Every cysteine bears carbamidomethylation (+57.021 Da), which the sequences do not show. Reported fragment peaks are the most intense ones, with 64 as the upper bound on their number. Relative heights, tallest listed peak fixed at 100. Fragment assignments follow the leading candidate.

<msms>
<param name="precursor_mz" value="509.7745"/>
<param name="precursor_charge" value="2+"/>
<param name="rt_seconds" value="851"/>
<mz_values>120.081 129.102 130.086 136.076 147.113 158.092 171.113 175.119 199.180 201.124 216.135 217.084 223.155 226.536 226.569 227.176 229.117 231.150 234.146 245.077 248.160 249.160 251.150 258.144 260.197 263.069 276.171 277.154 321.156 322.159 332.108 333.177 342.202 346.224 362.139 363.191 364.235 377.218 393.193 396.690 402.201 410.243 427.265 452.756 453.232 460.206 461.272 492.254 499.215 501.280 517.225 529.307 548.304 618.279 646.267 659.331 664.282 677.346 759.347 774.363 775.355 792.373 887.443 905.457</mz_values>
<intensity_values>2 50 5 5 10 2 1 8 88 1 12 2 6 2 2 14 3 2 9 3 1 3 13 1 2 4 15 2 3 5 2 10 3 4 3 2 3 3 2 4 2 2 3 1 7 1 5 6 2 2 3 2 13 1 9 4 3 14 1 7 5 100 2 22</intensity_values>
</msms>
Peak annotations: 147.113 [y1], 333.177 [y3], 461.272 [y4], 548.304 [y5], 677.346 [y6], 792.373 [y7], 396.690 [y7^2], 905.457 [y8], 453.232 [y8^2], 227.176 [b2], 342.202 [b3], 129.102 [y1-18], 130.086 [y1-17], 258.144 [y2-18], 659.331 [y6-18], 774.363 [y7-18], 887.443 [y8-18], 363.191 [b7-18^2], 199.180 [a2], 201.124 [internal ID-28], 216.135 [internal SK], 217.084 [internal ES], 229.117 [internal ID], 245.077 [internal DE], 332.108 [internal DES], 402.201 [internal ESKG], 460.206 [internal DESK]
Putative IDs:
#1 LIDESKGEK: 99%
Share of listed intensity explained: 73%
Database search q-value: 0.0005
Protein: Protein translocase subunit SecA (secA, H9UDU6)
Residues: 848-856
Taxon: Fervidobacterium pennivorans

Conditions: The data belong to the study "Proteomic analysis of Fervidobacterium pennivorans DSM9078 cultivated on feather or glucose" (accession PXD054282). Species of origin: Fervidobacterium pennivorans DSM 9078. Recorded for this sample: strain: DSM 9078; genome: CP003260. Protease: trypsin. These spectra were measured on Orbitrap Exploris 480.